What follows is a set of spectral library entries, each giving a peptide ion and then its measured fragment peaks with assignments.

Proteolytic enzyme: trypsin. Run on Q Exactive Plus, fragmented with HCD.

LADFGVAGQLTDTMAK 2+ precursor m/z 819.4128
    mass=110.072;height=19
    mass=120.081;height=100 (F immonium)
    mass=129.102;height=51 (y1-H2O)
    mass=130.086;height=16 (y1-NH3)
    mass=136.076;height=31
    mass=141.102;height=13
    mass=147.113;height=27 (y1)
    mass=157.133;height=16 (a2)
    mass=159.092;height=19
    mass=175.119;height=22
    mass=183.149;height=11
    mass=185.129;height=18 (b2)
    mass=185.165;height=12
    mass=205.097;height=17 (int. FG)
    mass=213.159;height=19
    mass=215.139;height=17 (int. LT)
    mass=218.150;height=25 (y2)
    mass=235.107;height=15
    mass=243.133;height=12
    mass=300.154;height=38 (b3)
    mass=304.164;height=12 (int. FGV)
    mass=312.154;height=11
    mass=314.173;height=12
    mass=320.124;height=15 (int. DFG)
    mass=352.165;height=59
    mass=423.238;height=16
    mass=450.237;height=15 (y4)
    mass=490.231;height=18
    mass=593.829;height=11
    mass=594.333;height=12
    mass=666.309;height=13 (y6)
    mass=779.398;height=13 (y7)
    mass=789.459;height=10
    mass=856.422;height=15
    mass=905.457;height=12
    mass=964.475;height=42 (y9)
    mass=969.506;height=15
    mass=1035.514;height=58 (y10)
    mass=1186.645;height=59
    mass=1191.603;height=30 (y12)
Confidence: 99%